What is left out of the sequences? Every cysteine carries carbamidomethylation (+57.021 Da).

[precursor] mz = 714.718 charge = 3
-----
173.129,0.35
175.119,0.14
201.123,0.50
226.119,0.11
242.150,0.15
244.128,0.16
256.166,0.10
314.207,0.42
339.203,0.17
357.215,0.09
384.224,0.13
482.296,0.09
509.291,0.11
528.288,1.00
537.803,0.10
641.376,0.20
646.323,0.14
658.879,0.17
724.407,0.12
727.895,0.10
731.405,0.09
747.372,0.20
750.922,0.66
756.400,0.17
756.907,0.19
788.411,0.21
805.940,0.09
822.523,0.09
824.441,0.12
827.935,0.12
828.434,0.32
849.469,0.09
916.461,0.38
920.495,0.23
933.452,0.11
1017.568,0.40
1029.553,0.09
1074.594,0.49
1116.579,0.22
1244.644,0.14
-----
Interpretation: SLLMSVGPIQSLQM[+15.9949]LPQQR, probability 0.99
Molecular formula: C92H160N26O28S2 | Share of listed intensity explained: 57% | Backbone bonds with an ion: 14 of 18 | From protein: RNA-binding protein 33 (RBM33, Q96EV2) | Residues: 1116-1134 | Taxon: Homo sapiens | Observed mass: 2141.132 Da | Stretches of unproven order: S1-L2, P8-I9, P16-Q18
Peaks accounted for:
-----
173.129,0.35 [a2]
175.119,0.14 [y1]
201.123,0.50 [b2]
226.119,0.11 [PQ internal]
242.150,0.15 [IQ internal]
244.128,0.16 [SVG internal]
256.166,0.10 [unknown]
314.207,0.42 [b3]
339.203,0.17 [PIQ internal]
357.215,0.09 [unknown]
384.224,0.13 [unknown]
482.296,0.09 [unknown]
509.291,0.11 [unknown]
528.288,1.00 [y4]
537.803,0.10 [unknown]
641.376,0.20 [y5]
646.323,0.14 [unknown]
658.879,0.17 [unknown]
724.407,0.12 [y6-CH4SO]
727.895,0.10 [y12++]
731.405,0.09 [unknown]
747.372,0.20 [unknown]
750.922,0.66 [unknown]
756.400,0.17 [y13++]
756.907,0.19 [y13++ 13C]
788.411,0.21 [y6]
805.940,0.09 [y14++]
822.523,0.09 [unknown]
824.441,0.12 [unknown]
827.935,0.12 [unknown]
828.434,0.32 [unknown]
849.469,0.09 [y15++]
916.461,0.38 [y7]
920.495,0.23 [unknown]
933.452,0.11 [unknown]
1017.568,0.40 [unknown]
1029.553,0.09 [y8]
1074.594,0.49 [unknown]
1116.579,0.22 [y9]
1244.644,0.14 [y10]
-----

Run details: Species sampled: Homo sapiens. Sample conditions: strain: U2OS; treatment: untreated; time: 0 h; extract: His10-SUMO-2 conjugate purification (denaturing). Protein digestion was performed with trypsin. The spectra were recorded with HCD fragmentation.